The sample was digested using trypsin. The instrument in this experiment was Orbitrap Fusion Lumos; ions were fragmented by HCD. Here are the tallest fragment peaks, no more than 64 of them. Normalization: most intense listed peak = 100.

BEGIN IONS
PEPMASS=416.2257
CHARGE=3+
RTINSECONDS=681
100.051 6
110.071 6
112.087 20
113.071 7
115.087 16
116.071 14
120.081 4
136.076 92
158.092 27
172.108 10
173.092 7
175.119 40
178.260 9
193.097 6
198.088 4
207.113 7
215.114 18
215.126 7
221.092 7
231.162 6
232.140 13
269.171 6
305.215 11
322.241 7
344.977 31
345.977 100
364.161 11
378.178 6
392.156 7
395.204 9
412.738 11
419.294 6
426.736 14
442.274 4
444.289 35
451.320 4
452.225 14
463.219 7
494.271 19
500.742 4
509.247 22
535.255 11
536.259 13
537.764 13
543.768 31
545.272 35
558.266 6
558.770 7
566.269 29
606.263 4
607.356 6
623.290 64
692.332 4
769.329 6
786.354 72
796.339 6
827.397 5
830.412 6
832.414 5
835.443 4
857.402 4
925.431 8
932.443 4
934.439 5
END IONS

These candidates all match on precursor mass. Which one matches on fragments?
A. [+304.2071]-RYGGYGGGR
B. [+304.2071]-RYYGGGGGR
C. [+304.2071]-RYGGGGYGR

C, namely [+304.2071]-RYGGGGYGR.

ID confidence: 99%
Peak labels: immonium R-NH3 (112.087), immonium Y (136.076), y1-NH3+ (158.092), y1+ (175.119), internal YG-CO (193.097), y2-NH3+ (215.114), internal YG (221.092), b1++ (231.162), y2+ (232.140), whole tag (305.215), y3-NH3+ (378.178), y3+ (395.204), b6++ (426.736), y4+ (452.225), y5+ (509.247), y6+ (566.269), y7-NH3+ (606.263), b2-NH3+ (607.356), y7+ (623.290), y8-NH3+ (769.329), y8+ (786.354), b6-NH3+ (835.443)